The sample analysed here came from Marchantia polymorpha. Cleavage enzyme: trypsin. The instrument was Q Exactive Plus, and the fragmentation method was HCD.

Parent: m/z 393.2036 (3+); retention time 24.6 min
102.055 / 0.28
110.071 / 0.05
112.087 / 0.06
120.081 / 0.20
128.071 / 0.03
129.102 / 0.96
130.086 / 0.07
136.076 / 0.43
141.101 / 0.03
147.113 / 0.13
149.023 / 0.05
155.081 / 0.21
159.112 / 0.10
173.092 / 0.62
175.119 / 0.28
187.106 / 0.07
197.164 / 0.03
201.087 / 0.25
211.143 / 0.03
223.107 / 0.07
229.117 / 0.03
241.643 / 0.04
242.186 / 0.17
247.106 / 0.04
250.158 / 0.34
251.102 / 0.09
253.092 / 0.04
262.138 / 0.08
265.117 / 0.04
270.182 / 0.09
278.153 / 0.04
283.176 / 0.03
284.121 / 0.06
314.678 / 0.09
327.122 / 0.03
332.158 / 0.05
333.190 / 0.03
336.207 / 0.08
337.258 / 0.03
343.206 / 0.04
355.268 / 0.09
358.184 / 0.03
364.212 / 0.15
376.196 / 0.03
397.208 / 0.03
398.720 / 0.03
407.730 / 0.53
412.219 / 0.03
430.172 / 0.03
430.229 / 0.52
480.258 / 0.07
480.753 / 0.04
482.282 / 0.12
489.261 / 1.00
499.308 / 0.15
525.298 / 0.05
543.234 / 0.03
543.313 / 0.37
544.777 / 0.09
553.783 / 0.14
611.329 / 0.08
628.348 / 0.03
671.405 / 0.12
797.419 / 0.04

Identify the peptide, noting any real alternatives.
* AEYSVEPARR (confidence 99%)

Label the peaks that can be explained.
175.119 (y1), 499.308 (y4), 250.158 (y4++), 628.348 (y5), 314.678 (y5++), 364.212 (y6++), 407.730 (y7++), 489.261 (y8++), 553.783 (y9++), 201.087 (b2), 482.282 (y4-NH3), 241.643 (y4-NH3++), 611.329 (y5-NH3), 797.419 (y7-NH3), 398.720 (y7-H2O++), 480.258 (y8-H2O++), 480.753 (y8-NH3++), 544.777 (y9-H2O++), 173.092 (a2), 159.112 (internal-SV-CO), 187.106 (internal-SV), 223.107 (internal-YS-CO), 229.117 (internal-VE), 251.102 (internal-YS), 397.208 (internal-VEPA), 102.055 (immonium E), 112.087 (immonium R-NH3), 136.076 (immonium Y)
Another precursor seems to contribute: IKIPADK [z=2] - 147.113 (y1), 242.186 (b2), 262.138 (y2), 355.268 (b3), 430.229 (y4), 543.313 (y5), 671.405 (y6)